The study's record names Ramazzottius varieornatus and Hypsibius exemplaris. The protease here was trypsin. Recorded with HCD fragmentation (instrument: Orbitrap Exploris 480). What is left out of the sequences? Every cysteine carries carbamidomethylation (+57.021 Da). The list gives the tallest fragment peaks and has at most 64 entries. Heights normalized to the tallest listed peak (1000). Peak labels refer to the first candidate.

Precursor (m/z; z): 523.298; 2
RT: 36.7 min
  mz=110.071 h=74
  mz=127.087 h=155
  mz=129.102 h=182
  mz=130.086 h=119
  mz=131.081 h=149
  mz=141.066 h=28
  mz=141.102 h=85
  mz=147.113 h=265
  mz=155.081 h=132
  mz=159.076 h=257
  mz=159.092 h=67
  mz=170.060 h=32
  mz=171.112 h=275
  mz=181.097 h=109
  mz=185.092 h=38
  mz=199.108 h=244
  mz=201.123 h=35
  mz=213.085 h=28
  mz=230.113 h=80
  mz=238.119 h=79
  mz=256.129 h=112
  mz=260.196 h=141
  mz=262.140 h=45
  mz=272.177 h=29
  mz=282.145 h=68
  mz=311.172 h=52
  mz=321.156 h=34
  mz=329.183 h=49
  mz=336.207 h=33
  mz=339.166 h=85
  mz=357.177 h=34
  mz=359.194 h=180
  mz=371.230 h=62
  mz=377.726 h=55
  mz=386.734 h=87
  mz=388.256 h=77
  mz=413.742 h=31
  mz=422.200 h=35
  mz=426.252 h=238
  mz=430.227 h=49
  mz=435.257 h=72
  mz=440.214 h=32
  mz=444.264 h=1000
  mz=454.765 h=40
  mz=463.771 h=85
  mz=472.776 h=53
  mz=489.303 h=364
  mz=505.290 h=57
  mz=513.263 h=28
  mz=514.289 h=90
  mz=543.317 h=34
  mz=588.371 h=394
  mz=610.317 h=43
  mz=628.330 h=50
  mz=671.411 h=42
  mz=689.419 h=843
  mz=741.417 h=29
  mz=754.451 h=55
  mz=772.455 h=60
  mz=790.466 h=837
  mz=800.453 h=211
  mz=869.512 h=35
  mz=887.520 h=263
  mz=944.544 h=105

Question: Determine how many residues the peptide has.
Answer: Its length is 10 residues.

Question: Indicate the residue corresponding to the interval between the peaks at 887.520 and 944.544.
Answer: With a residue mass of 57.021, glycine (G) matches the gap of 57.024.

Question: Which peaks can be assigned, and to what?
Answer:
147.113 → y1
260.196 → y2
388.256 → y3
489.303 → y4
588.371 → y5
689.419 → y6
790.466 → y7
887.520 → y8
444.264 → y8 2+
944.544 → y9
472.776 → y9 2+
159.076 → b2
256.129 → b3
357.177 → b4
129.102 → y1-H2O
130.086 → y1-NH3
371.230 → y3-NH3
671.411 → y6-H2O
336.207 → y6-H2O 2+
772.455 → y7-H2O
386.734 → y7-H2O 2+
869.512 → y8-H2O
435.257 → y8-H2O 2+
463.771 → y9-H2O 2+
141.066 → b2-H2O
238.119 → b3-H2O
339.166 → b4-H2O
440.214 → b5-H2O
131.081 → a2
329.183 → a4
514.289 → prec-H2O 2+
127.087 → int GP-CO
155.081 → int GP
171.112 → int PT-CO
181.097 → int PT-H2O
199.108 → int PT
201.123 → int TV
230.113 → int TQ
430.227 → int TVTQ
628.330 → int PTTVTQ

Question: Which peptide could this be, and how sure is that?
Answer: TGPTTVTQIK 0.99

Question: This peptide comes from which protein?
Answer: Cytosolic-abundant heat soluble protein 3 (CAHS3, J7M3T1, Ramazzottius varieornatus), residues 285 to 294.

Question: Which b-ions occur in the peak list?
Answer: b2, b3 and b4.

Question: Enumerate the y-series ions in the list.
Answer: y1, y2, y3, y4, y5, y6, y7, y8 and y9.